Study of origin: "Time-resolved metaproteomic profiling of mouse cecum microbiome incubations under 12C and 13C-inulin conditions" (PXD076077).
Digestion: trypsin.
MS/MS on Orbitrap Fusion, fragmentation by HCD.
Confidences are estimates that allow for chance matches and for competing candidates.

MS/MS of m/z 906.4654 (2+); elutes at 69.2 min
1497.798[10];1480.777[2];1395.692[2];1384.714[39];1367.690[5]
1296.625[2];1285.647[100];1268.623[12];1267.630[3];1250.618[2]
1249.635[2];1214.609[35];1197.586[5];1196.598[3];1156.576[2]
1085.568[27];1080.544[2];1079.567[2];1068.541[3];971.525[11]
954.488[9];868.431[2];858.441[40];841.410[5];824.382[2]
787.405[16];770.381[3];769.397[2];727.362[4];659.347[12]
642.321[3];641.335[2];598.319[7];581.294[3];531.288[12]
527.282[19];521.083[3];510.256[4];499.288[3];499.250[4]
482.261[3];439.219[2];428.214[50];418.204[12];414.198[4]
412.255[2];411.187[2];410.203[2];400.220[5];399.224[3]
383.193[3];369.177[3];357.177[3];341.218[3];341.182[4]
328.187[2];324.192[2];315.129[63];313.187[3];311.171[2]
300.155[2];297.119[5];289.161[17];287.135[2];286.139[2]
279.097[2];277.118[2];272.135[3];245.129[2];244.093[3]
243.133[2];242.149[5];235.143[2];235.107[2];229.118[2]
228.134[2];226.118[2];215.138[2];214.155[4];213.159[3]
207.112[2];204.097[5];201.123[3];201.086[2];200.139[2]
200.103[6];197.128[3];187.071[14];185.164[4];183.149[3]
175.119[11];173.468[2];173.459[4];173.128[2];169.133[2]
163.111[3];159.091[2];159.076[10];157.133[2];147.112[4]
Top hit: DAQLVAENIAQQLENR (confidence 0.99)
Monoisotopic mass: 1810.9173 Da
Precursor error: -0.6 ppm
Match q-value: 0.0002
Measured neutral mass: 1810.916 Da
Residues the ladder does not order: D1-A2
Peak annotations: [(159.076, "a2"), (175.119, "y1"), (185.164, "int. LV-CO"), (187.071, "b2"), (200.103, "int. AQ"), (200.139, "int. NI-CO"), (201.086, "int. AE"), (213.159, "int. LV"), (214.155, "int. QL-CO"), (215.138, "int. LE-CO"), (228.134, "int. NI"), (242.149, "int. QL"), (243.133, "int. LE"), (244.093, "int. EN"), (272.135, "y2-NH3"), (287.135, "a3"), (289.161, "y2"), (297.119, "b3-H2O"), (300.155, "int. VAE"), (313.187, "int. AQL"), (315.129, "b3"), (341.218, "int. QLV"), (357.177, "int. ENI"), (400.220, "a4"), (410.203, "b4-H2O"), (411.187, "b4-NH3"), (412.255, "int. AQLV"), (414.198, "int. VAEN"), (418.204, "y3"), (428.214, "b4"), (499.250, "int. QQLE"), (499.288, "a5"), (510.256, "b5-NH3"), (527.282, "b5"), (531.288, "y4"), (581.294, "b6-NH3"), (598.319, "b6"), (641.335, "y5-H2O"), (642.321, "y5-NH3"), (659.347, "y5"), (727.362, "b7"), (769.397, "y6-H2O"), (770.381, "y6-NH3"), (787.405, "y6"), (824.382, "b8-NH3"), (841.410, "b8"), (858.441, "y7"), (954.488, "b9"), (971.525, "y8"), (1068.541, "y9-NH3"), (1085.568, "y9"), (1196.598, "y10-H2O"), (1197.586, "y10-NH3"), (1214.609, "y10"), (1267.630, "y11-H2O"), (1268.623, "y11-NH3"), (1285.647, "y11"), (1367.690, "y12-NH3"), (1384.714, "y12"), (1480.777, "y13-NH3"), (1497.798, "y13")]